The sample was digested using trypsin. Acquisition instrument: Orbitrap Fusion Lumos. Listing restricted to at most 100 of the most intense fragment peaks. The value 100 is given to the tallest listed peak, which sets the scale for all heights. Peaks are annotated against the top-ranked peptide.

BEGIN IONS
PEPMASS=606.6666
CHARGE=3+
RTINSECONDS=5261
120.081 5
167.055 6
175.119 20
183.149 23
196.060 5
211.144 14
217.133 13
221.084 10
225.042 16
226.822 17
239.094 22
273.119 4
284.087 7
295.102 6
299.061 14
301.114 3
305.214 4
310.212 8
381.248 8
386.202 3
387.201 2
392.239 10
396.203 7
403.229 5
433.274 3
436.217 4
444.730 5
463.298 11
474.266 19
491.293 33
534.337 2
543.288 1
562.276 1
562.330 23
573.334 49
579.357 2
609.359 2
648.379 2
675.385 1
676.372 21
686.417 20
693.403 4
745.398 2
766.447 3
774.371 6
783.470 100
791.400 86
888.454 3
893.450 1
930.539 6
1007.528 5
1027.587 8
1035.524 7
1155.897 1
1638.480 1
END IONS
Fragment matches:
  175.119 y1 +R
  403.229 y3 +LD
  474.266 y4 +A
  573.334 y5 +V
  686.417 y6 +I
  783.470 y7 +P
  392.239 y7++
  930.539 y8 +F
  1027.587 y9 +P
  491.293 b1 +(tmtpro)-W
  562.330 b2 +A
  676.372 b3 +N
  791.400 b4 +D
  888.454 b5 +P
  1035.524 b6 +F
  273.119 y2-NH3
  386.202 y3-NH3
  766.447 y7-NH3
  774.371 b4-NH3
  463.298 a1
  534.337 a2
  648.379 a3
  1007.528 a6
  183.149 int(PI-CO)
  211.144 int(PI)
  301.114 int(AND)
  310.212 int(PIV)
  381.248 int(PIVA)
  609.359 int(PIVALD)
  120.081 imm(F)
  305.214 cleaved tag
Peptide: (tmtpro)-WANDPFPIVALDR
Reliability: 99%
Calculated mass: 1816.9797 Da | Observed mass: 1816.978 Da